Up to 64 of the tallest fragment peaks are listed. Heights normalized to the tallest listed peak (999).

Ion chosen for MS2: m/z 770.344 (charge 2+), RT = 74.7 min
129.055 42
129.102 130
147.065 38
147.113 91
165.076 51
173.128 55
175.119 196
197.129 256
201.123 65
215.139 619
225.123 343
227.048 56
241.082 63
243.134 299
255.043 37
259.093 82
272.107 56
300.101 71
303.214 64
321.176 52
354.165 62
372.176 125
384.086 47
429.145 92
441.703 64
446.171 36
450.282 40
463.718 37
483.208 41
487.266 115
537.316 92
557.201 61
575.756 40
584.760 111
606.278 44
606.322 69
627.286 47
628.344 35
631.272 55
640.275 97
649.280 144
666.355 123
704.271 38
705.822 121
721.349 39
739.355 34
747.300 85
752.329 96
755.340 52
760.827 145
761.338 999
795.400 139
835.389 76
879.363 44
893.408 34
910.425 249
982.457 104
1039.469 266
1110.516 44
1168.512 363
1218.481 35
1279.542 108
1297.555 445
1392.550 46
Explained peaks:
175.119 → y1
215.139 → a2
225.123 → b2-H2O
241.082 → internal-EE-H2O
243.134 → b2
259.093 → internal-EE
303.214 → y2
354.165 → b3-H2O
372.176 → b3
450.282 → y3
483.208 → b4-H2O
537.316 → y4
575.756 → y9-H2O^2
584.760 → y9^2
640.275 → y10-H2O^2
649.280 → y10^2
666.355 → y5
705.822 → y11^2
761.338 → parent-H2O^2
795.400 → y6
893.408 → y7-NH3
910.425 → y7
1039.469 → y8
1168.512 → y9
1279.542 → y10-H2O
1297.555 → y10
ID: (ac)-SLEEEDEESFKR - 70%
Neutral mass: 1538.673 Da

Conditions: Sample organism: Drosophila melanogaster. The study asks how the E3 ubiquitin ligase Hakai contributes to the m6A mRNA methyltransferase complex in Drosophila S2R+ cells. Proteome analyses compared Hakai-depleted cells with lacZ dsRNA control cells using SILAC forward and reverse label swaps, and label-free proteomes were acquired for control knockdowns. Sample conditions: strain: S2R+; material: cells; genotype: control knockdown (lacZ dsRNA). The proteins underwent trypsin digestion. Which instrument and fragmentation? Q Exactive Plus and HCD.